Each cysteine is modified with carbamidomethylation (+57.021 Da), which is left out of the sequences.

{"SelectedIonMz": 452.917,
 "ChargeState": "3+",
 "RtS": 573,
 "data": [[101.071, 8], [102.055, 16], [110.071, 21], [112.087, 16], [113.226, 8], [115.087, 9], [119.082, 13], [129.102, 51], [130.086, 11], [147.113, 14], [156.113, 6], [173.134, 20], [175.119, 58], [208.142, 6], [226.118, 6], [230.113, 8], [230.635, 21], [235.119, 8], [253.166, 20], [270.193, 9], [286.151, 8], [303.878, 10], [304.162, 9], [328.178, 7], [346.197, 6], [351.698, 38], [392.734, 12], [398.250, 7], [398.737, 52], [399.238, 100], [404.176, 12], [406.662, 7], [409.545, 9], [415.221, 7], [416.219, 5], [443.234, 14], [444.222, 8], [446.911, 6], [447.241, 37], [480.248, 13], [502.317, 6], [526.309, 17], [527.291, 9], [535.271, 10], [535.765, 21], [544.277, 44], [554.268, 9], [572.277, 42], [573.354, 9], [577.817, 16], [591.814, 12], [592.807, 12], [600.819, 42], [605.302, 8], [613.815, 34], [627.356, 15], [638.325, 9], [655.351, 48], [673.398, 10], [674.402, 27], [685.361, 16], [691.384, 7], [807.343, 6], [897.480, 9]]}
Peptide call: LRQQEIERER (0.99)
PTMs: none; Chemical formula: C55H97N21O19; Intensity explained: 51%; Bonds covered: 8 of 9; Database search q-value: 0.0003; Protein match: Protein Red (IK, Q13123); Position in protein: 84-93; Taxon: Homo sapiens; Neutral mass: 1355.729 Da
Interpreted peaks:
101.07: Q immonium
102.06: E immonium
112.09: R-NH3 immonium
175.12: y1
230.64: y3²⁺
253.17: b2-NH3
270.19: b2
286.15: y2-H2O
304.16: y2
328.18: b5²⁺
351.70: y5²⁺
398.25: b3
415.22: y9³⁺
416.22: y6²⁺
443.23: y3-NH3
446.91: p-H2O³⁺
447.24: p-NH3³⁺
480.25: y7²⁺
526.31: b4
527.29: b8²⁺
535.27: y8-H2O²⁺
535.77: y8-NH3²⁺
544.28: y8²⁺
572.28: y4-NH3
591.81: b9²⁺
613.82: y9-NH3²⁺
627.36: a5
638.33: b5-NH3
655.35: b5
685.36: y5-NH3
897.48: b7

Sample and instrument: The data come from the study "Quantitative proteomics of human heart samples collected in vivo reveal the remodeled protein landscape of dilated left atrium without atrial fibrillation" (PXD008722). Source species: Homo sapiens. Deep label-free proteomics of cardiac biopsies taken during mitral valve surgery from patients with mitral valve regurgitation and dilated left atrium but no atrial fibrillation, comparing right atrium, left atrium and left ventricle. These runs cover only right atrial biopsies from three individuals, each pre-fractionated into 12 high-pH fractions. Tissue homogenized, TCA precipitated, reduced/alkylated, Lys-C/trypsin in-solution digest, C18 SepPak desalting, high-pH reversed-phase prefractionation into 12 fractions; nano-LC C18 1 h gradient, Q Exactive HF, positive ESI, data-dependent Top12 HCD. The proteins underwent trypsin digestion. Fragmentation by HCD.